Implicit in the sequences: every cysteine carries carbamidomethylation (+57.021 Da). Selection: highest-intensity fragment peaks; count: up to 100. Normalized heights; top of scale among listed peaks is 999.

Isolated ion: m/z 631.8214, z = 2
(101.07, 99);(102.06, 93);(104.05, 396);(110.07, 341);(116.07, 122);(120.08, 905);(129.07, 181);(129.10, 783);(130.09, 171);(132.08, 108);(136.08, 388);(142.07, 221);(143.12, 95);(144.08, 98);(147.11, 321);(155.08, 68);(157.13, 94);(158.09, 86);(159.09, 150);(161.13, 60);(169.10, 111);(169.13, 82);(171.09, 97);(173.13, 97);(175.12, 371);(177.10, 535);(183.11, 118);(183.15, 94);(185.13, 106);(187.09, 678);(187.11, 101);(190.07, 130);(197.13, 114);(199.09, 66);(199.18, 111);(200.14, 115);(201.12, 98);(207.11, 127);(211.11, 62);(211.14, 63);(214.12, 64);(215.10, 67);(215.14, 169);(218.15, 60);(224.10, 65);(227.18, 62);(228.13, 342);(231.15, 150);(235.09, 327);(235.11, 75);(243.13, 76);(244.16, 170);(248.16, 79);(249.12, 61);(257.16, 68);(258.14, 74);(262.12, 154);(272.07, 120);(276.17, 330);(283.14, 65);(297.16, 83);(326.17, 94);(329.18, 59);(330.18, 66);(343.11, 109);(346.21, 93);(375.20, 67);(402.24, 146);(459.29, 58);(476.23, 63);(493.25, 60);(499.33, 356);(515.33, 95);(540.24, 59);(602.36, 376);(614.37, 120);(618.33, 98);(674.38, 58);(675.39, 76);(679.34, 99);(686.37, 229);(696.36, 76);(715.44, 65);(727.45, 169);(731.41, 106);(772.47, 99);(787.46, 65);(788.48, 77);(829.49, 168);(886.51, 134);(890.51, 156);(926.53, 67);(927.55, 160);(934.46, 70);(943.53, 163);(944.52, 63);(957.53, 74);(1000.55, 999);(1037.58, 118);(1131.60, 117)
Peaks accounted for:
y1	175.12
y4	402.24
y5	515.33
y6	602.36
y7	715.44
y8	772.47
y9	829.49
y10	886.51
y11	943.53
y12	1000.55
y13	1131.60
y1-NH3	158.09
a2	235.09
internal GGL	228.13
M immonium	104.05
Assignment: MMGGGGGLSLGGLR
Match confidence: confident, 99%
Molecular formula: C51H91N17O16S2
Calculated mass: 1261.6271 Da
Matched intensity: 24%
From protein: Protein cft1 (paa-3, Q7SEY2)
Order not shown by the fragments: G11-L13

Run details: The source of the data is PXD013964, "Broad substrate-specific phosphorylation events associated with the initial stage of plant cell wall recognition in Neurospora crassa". organism=Neurospora crassa. Recorded for this sample: strain: FGSC 2489; genotype: wild type; medium: Vogel's salts, pre-grown on 2% sucrose; treatment: glucomannodextrins; dose: 2 mM; time: 2 minute. The proteins underwent trypsin digestion. The mass spectrometer was Q Exactive.